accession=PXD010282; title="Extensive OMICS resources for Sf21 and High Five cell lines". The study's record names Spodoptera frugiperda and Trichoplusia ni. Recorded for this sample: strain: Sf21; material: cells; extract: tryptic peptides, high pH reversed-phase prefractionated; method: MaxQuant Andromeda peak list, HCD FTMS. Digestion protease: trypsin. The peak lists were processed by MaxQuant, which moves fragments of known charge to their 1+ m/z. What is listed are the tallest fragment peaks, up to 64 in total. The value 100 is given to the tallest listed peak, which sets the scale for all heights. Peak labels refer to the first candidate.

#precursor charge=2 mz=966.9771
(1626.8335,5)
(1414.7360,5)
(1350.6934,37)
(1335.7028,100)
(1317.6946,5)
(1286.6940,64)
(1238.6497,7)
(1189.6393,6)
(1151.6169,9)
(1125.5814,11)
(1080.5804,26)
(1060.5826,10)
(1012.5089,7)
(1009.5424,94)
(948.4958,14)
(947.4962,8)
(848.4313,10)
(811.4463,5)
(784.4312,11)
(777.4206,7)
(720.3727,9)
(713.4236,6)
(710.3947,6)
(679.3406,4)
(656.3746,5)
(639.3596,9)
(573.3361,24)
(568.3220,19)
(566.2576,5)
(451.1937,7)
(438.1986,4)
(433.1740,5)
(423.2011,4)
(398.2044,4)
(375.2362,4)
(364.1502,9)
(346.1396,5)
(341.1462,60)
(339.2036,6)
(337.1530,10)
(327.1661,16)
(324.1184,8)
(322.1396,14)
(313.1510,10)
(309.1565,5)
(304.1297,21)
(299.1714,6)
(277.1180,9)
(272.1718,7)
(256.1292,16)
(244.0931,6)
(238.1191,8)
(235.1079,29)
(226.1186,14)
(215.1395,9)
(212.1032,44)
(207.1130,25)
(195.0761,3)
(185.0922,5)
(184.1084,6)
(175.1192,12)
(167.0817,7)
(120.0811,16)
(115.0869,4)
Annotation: 120.0811 imm(F) | 167.0817 internal PS-H2O | 175.1192 y(1) | 185.0922 internal PS | 207.1130 a(2) | 226.1186 internal PAG | 235.1079 b(2) | 238.1191 internal PSA-H2O | 256.1292 internal PSA | 272.1718 y(2) | 277.1180 internal FE | 304.1297 b(3)-H2O | 322.1396 b(3) | 327.1661 internal PSAA | 346.1396 internal SFE-H2O | 364.1502 internal SFE | 451.1937 b(4)-H2O | 568.3220 y(6) | 639.3596 y(7) | 710.3947 y(8) | 811.4463 y(9) | 1009.5424 y(11) | 1080.5804 y(12) | 1151.6169 y(13) | 1238.6497 y(14) | 1317.6946 y(15)-H2O | 1335.7028 y(15)
Possible peptides:
1. SFSFEPSAAPTTAAPAGAPR (99%)
Molecular formula: C86H129N23O28
Calculated mass: 1931.9377 Da
Species: Spodoptera frugiperda
Stretches of unproven order: S1-F2, F4-E5, P10-T11, P15-A18